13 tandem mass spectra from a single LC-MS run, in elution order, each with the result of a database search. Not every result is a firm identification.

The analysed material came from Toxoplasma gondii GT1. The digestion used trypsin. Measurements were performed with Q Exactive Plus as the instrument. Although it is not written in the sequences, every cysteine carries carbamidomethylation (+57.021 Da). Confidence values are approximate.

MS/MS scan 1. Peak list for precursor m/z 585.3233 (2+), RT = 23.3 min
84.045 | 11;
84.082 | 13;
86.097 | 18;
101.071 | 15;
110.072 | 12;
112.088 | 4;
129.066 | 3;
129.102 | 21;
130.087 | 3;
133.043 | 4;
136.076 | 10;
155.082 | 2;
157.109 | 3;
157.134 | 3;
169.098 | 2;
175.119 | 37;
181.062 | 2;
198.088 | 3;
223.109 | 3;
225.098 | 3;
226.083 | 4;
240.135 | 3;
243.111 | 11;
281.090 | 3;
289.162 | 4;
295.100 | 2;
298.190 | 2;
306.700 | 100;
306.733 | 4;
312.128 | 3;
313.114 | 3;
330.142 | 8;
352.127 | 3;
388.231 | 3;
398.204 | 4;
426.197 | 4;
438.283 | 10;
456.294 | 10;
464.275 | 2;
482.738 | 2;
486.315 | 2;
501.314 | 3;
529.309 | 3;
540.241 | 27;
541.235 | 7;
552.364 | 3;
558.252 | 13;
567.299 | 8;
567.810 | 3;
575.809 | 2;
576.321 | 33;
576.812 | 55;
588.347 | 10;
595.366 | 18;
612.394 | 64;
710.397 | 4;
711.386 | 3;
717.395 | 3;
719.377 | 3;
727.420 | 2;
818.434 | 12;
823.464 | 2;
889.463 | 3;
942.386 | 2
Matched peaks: 175.12 [y1] | 612.39 [y5] | 306.70 [y5^2+] | 727.42 [y6] | 464.28 [y8^2+] | 243.11 [b2] | 330.14 [b3] | 558.25 [b5] | 157.11 [y1-H2O] | 595.37 [y5-NH3] | 298.19 [y5-NH3^2+] | 710.40 [y6-NH3] | 225.10 [b2-H2O] | 226.08 [b2-NH3] | 312.13 [b3-H2O] | 313.11 [b3-NH3] | 426.20 [b4-NH3] | 540.24 [b5-H2O] | 101.07 [a1] | 576.32 [prec-H2O^2+] | 576.81 [prec-NH3^2+] | 169.10 [PA internal] | 438.28 [PALR internal] | 84.05 [imm Q-NH3] | 86.10 [imm L/I] | 112.09 [imm R-NH3]
Match: QNSIDPALRR
ID confidence: secure
Alternative assignments: -

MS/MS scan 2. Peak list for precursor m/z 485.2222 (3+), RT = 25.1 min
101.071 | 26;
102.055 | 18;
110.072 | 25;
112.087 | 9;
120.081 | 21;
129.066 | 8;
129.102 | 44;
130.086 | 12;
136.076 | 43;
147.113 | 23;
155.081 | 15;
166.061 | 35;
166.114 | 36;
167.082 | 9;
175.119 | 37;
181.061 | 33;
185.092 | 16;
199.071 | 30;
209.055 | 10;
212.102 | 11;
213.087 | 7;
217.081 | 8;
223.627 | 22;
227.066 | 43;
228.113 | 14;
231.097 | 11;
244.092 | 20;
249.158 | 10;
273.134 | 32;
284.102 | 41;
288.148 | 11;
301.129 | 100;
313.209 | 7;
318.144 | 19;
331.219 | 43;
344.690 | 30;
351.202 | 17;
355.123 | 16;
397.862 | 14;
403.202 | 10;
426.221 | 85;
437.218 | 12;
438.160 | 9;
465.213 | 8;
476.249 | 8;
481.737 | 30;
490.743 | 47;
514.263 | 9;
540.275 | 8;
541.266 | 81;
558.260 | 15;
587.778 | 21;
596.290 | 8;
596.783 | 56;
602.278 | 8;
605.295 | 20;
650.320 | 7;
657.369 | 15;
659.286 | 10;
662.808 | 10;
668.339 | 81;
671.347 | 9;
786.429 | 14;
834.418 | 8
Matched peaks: 175.12 [y1] | 331.22 [y2] | 166.11 [y2^2+] | 223.63 [y3^2+] | 288.15 [y4^2+] | 344.69 [y5^2+] | 426.22 [y6^2+] | 490.74 [y7^2+] | 541.27 [y8^2+] | 605.30 [y9^2+] | 662.81 [y10^2+] | 313.21 [y2-H2O] | 558.26 [y4-NH3] | 671.35 [y5-NH3] | 481.74 [y7-H2O^2+] | 596.29 [y9-H2O^2+] | 596.78 [y9-NH3^2+] | 227.07 [b2-H2O] | 355.12 [b3-H2O] | 102.06 [a1] | 217.08 [a2] | 213.09 [TE-H2O internal] | 231.10 [TE internal] | 244.09 [DQ internal] | 514.26 [LEDR internal] | 101.07 [imm Q] | 112.09 [imm R-NH3] | 136.08 [imm Y]
Match: EDQTEYLEDRR
ID confidence: secure
Alternative assignments: -

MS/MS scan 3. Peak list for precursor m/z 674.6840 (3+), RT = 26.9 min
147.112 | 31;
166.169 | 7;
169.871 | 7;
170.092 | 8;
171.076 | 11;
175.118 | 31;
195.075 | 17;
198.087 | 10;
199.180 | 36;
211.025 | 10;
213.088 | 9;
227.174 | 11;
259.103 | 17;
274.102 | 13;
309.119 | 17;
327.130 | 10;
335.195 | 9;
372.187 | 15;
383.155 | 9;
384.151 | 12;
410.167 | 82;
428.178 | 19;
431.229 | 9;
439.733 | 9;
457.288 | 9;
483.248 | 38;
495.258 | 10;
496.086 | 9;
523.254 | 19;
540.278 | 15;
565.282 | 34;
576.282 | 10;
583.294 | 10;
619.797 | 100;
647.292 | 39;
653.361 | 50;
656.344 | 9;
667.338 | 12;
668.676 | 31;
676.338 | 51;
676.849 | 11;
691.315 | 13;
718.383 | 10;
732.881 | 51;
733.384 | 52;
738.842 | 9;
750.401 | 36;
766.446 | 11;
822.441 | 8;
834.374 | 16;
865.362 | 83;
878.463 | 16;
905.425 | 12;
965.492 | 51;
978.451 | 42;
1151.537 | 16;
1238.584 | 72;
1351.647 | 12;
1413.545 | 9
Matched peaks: 147.11 [y1] | 335.20 [y3] | 565.28 [y5] | 750.40 [y7] | 878.46 [y9] | 439.73 [y9^2+] | 965.49 [y10] | 483.25 [y10^2+] | 1151.54 [y12] | 576.28 [y12^2+] | 1238.58 [y13] | 619.80 [y13^2+] | 676.34 [y14^2+] | 732.88 [y15^2+] | 733.38 [y7-NH3] | 667.34 [y14-H2O^2+] | 198.09 [b2-H2O] | 327.13 [b3-NH3] | 428.18 [b4-NH3] | 540.28 [b5-H2O] | 653.36 [b6-H2O] | 766.45 [b7-H2O] | 668.68 [prec-H2O^3+] | 199.18 [IL-CO internal] | 227.17 [IL internal] | 274.10 [SGE internal]
Match: QSQTILISGESGAGKTESTK
ID confidence: secure
Alternative assignments: -

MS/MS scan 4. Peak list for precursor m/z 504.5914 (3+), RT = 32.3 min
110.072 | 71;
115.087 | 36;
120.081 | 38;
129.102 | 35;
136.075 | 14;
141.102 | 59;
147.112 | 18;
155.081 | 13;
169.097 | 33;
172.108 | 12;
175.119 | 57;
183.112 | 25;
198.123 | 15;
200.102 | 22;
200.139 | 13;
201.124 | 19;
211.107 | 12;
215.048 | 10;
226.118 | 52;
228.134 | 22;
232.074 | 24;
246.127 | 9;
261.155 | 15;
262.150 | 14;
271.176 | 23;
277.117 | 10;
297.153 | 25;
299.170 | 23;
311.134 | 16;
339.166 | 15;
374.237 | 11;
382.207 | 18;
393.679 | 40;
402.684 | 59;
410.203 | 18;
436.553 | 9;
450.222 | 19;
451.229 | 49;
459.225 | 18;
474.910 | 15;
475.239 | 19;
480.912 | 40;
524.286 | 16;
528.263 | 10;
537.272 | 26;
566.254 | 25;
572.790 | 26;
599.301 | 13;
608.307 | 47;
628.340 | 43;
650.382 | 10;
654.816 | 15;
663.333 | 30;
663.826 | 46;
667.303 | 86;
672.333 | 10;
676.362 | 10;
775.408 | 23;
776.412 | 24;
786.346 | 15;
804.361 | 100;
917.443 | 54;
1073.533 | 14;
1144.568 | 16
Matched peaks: 175.12 [y1] | 451.23 [y3] | 226.12 [y3^2+] | 566.25 [y4] | 667.30 [y5] | 804.36 [y6] | 402.68 [y6^2+] | 917.44 [y7] | 459.23 [y7^2+] | 1073.53 [y9] | 537.27 [y9^2+] | 1144.57 [y10] | 572.79 [y10^2+] | 608.31 [y11^2+] | 672.33 [y12^2+] | 480.91 [y13^3+] | 169.10 [b2] | 297.15 [b3] | 786.35 [y6-H2O] | 393.68 [y6-H2O^2+] | 450.22 [y7-H2O^2+] | 528.26 [y9-H2O^2+] | 599.30 [y11-H2O^2+] | 663.33 [y12-H2O^2+] | 663.83 [y12-NH3^2+] | 141.10 [a2] | 172.11 [QA-CO internal] | 200.10 [QA internal] | 228.13 [AGV internal] | 277.12 [FE internal] | 299.17 [AAGV internal] | 110.07 [imm H] | 120.08 [imm F]
Match: APQAAGVIHTDFER
ID confidence: secure
Alternative assignments: -

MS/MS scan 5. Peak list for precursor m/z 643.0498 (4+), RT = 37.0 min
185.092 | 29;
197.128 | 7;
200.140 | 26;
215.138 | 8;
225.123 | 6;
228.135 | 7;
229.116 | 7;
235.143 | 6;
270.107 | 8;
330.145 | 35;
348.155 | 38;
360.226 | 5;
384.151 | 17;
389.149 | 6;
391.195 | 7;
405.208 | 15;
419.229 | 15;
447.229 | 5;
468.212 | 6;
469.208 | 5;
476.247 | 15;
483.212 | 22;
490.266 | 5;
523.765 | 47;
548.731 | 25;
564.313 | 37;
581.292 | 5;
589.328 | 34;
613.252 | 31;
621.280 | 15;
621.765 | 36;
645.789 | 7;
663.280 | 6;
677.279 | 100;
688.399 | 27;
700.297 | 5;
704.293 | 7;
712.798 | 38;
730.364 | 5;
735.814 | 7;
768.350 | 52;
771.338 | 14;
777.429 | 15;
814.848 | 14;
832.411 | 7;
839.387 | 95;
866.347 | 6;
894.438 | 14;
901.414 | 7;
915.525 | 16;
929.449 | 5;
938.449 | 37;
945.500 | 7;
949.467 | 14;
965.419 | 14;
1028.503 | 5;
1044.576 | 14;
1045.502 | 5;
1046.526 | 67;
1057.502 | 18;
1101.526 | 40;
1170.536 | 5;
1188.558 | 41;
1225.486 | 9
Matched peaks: 360.23 [y3] | 564.31 [y5] | 777.43 [y7] | 949.47 [y9] | 1046.53 [y10] | 523.77 [y10^2+] | 866.35 [b7] | 965.42 [b8] | 483.21 [b8^2+] | 548.73 [b9^2+] | 1225.49 [b10] | 613.25 [b10^2+] | 677.28 [b11^2+] | 712.80 [b12^2+] | 839.39 [b15^2+] | 490.27 [y4-NH3] | 1028.50 [y10-H2O] | 1045.50 [y19-NH3^2+] | 901.41 [b8-CH4SO] | 704.29 [b12-NH3^2+] | 197.13 [VP internal] | 229.12 [VE internal] | 270.11 [PGD internal] | 384.15 [PGDN internal] | 389.15 [MEQ internal]
Match: SVEM[Oxidation]HHEVMEQAVPGDNVGFNVK
ID confidence: probable
Alternative assignments: -

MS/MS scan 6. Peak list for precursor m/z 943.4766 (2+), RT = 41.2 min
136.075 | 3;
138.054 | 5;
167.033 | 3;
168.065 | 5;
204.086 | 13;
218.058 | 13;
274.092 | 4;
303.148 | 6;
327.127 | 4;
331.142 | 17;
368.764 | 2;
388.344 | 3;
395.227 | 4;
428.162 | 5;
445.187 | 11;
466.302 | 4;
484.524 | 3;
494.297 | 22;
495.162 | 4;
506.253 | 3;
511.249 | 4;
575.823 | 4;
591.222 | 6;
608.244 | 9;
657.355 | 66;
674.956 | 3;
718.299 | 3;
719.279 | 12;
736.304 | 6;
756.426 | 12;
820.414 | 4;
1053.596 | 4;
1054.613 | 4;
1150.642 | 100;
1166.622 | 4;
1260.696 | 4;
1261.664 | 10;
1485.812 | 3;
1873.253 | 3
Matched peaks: 657.36 [y7] | 756.43 [y8] | 1053.60 [y11] | 1150.64 [y12] | 575.82 [y12^2+] | 218.06 [b2] | 331.14 [b3] | 445.19 [b4] | 608.24 [b5] | 736.30 [b6] | 1260.70 [y13-H2O] | 1261.66 [y13-NH3] | 428.16 [b4-NH3] | 591.22 [b5-NH3] | 718.30 [b6-H2O] | 719.28 [b6-NH3] | 303.15 [a3] | 327.13 [PGGD internal] | 395.23 [PPTV internal] | 494.30 [PPTVV internal] | 511.25 [PGGDLA internal] | 136.08 [imm Y]
Match: CGINYQPPTVVPGGDLAK
ID confidence: probable
Alternative assignments: -

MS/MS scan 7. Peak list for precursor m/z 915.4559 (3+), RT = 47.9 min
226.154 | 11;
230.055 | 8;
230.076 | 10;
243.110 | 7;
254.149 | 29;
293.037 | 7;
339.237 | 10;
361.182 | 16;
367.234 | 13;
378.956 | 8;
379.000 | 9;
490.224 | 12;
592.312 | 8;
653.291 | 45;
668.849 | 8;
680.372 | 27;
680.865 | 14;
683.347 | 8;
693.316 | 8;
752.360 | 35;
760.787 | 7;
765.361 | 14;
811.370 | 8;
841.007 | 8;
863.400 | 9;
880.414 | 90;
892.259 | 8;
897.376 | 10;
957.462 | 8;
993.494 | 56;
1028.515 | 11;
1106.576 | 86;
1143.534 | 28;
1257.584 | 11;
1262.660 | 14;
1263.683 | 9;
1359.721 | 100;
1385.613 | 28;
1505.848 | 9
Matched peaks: 361.18 [y3] | 490.22 [y4] | 653.29 [y5] | 752.36 [y6] | 880.41 [y7] | 993.49 [y8] | 1106.58 [y9] | 1262.66 [y11] | 1359.72 [y12] | 680.37 [y12^2+] | 592.31 [b5] | 957.46 [b8] | 1028.52 [b9] | 1143.53 [b10] | 1257.58 [b11] | 1385.61 [b12] | 693.32 [b12^2+] | 863.40 [y7-NH3] | 811.37 [b15-NH3^2+] | 230.08 [DN internal] | 243.11 [NQ internal] | 254.15 [PGV internal] | 367.23 [PGVL internal]
Match: KSQTFTTYADNQPGVLIQVYEGER
ID confidence: secure
Alternative assignments: -

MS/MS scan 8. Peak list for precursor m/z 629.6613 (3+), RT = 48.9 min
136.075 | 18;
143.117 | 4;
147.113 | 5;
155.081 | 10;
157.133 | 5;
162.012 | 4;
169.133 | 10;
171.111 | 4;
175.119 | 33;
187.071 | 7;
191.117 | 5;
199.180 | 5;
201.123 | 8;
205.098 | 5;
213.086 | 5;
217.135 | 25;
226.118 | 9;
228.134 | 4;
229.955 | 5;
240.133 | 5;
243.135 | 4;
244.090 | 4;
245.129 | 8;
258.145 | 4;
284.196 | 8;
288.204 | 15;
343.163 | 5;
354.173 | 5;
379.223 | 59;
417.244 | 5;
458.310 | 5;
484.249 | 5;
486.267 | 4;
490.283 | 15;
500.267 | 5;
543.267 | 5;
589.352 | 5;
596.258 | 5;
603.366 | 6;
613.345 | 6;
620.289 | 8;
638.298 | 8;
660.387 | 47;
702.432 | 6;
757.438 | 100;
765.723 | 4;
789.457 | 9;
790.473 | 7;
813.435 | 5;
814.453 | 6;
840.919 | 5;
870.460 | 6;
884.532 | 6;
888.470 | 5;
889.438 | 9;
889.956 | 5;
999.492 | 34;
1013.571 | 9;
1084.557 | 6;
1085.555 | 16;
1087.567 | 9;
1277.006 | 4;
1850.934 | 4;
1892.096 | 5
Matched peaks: 175.12 [y1] | 288.20 [y2] | 490.28 [y4] | 603.37 [y5] | 660.39 [y6] | 757.44 [y7] | 379.22 [y7^2+] | 888.47 [y8] | 258.15 [b2] | 500.27 [b4] | 613.35 [b5] | 813.44 [b7] | 870.46 [b8] | 999.49 [b9] | 240.13 [b2-H2O] | 143.12 [GL-CO internal] | 155.08 [PG internal] | 171.11 [GL internal] | 187.07 [EG internal] | 243.14 [EI internal]
Match: KEIELAEGEMPGLMALR
ID confidence: secure
Alternative assignments: -

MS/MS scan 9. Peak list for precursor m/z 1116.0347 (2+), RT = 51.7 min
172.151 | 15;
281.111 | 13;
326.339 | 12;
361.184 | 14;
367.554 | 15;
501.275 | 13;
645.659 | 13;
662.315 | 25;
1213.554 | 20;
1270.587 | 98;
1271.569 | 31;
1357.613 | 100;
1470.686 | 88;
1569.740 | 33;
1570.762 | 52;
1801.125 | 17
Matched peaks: 361.18 [y3] | 1213.55 [y11] | 1270.59 [y12] | 1357.61 [y13] | 1470.69 [y14] | 1569.74 [y15] | 662.32 [b6]
Match: DLYGNVVLSGGTTMYEGIGER
ID confidence: probable
Alternative assignments: -

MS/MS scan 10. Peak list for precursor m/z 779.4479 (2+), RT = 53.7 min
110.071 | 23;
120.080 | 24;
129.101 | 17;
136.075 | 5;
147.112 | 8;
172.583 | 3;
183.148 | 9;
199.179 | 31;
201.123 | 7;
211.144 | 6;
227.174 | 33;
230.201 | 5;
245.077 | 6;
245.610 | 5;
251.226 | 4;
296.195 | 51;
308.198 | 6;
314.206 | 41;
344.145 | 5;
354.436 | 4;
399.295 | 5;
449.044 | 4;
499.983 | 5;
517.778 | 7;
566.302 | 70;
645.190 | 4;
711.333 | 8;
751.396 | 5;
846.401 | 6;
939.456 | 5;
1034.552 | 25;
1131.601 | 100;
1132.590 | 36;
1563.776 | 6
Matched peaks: 147.11 [y1] | 711.33 [y6] | 1034.55 [y9] | 517.78 [y9^2+] | 1131.60 [y10] | 566.30 [y10^2+] | 227.17 [b2] | 314.21 [b3] | 129.10 [y1-H2O] | 296.20 [b3-H2O] | 199.18 [a2] | 183.15 [LP-CO internal] | 201.12 [LS internal] | 211.14 [LP internal] | 308.20 [LPP internal] | 120.08 [imm F]
Match: ILSLPPIINSEFSK
ID confidence: probable
Alternative assignments: -

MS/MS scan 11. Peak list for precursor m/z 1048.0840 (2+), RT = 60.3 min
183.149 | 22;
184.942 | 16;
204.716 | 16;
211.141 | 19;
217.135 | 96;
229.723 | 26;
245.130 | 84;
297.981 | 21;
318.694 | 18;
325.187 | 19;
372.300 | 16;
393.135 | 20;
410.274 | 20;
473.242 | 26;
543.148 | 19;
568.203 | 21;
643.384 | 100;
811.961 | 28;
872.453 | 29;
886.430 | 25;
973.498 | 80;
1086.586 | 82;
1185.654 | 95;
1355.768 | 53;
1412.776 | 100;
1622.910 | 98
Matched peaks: 643.38 [y6] | 872.45 [y8] | 973.50 [y9] | 1086.59 [y10] | 1185.65 [y11] | 1355.77 [y13] | 1412.78 [y14] | 1622.91 [y16] | 811.96 [y16^2+] | 245.13 [b2] | 473.24 [b4] | 217.14 [a2] | 183.15 [PL-CO internal] | 211.14 [PL internal] | 325.19 [PLGG internal]
Match: MLLDPLGGIVLTNDGNAILR
ID confidence: probable
Alternative assignments: -

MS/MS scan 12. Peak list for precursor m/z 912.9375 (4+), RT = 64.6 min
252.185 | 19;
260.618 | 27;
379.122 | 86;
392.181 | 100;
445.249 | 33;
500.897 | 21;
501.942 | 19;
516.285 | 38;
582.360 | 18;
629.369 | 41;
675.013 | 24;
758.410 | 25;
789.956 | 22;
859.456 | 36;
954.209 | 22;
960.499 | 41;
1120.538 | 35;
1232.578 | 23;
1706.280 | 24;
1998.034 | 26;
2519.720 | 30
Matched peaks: 445.25 [y4] | 516.29 [y5] | 629.37 [y6] | 758.41 [y7] | 859.46 [y8] | 960.50 [y9] | 1120.54 [y10] | 392.18 [b3]
Match: LYDFLGDSWGLLMSHPHDFTPVCTTELAQAAR
ID confidence: probable
Alternative assignments: -

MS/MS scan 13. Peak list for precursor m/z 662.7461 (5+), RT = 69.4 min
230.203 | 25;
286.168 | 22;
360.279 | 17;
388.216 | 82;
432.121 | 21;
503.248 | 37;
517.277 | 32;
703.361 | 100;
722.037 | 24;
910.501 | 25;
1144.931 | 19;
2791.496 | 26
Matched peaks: 388.22 [y4] | 503.25 [y5] | 703.36 [y7] | 910.50 [b8]
Match: IVHDKFGIVEGLMTTVHAMTANQLTVDGPSK
ID confidence: uncertain
Alternative assignments: -